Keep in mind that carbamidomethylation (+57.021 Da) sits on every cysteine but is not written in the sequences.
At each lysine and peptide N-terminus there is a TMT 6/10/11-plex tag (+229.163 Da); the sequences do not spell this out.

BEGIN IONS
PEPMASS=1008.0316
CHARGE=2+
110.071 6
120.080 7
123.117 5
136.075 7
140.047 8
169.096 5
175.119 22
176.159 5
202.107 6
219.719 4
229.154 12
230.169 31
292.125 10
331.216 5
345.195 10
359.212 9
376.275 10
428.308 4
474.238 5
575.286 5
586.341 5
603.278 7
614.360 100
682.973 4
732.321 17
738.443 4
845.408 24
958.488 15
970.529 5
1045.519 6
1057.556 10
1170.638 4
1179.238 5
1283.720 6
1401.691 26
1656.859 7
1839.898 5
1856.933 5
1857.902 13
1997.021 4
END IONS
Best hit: DEEELLSALGDPAASIR
Assignment confidence: high
Modified residues: only the fixed ones
Theoretical neutral mass: 2014.0422 Da
Error: +3.2 ppm
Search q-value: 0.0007
Protein: Uncharacterized protein (NEMVEDRAFT_v1g370, A7SXE4)
Residues the ladder does not order: A8-D11, P12-I16
Ion assignments: internal PA 169.10, y1 175.12, whole tag 230.17, b1 345.20, b2 474.24, a3 575.29, b3 603.28, y6 614.36, b4 732.32, b5 845.41, b6 958.49, y10 970.53, b7 1045.52, y11 1057.56, y12 1170.64, y13 1283.72, b11 1401.69

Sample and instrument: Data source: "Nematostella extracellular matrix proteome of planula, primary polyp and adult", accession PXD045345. Sampled organism(s): Nematostella vectensis. The sample: material: decellularized mesoglea (extracellular matrix). The peptides result from digestion with trypsin. The peptides were measured on Q Exactive.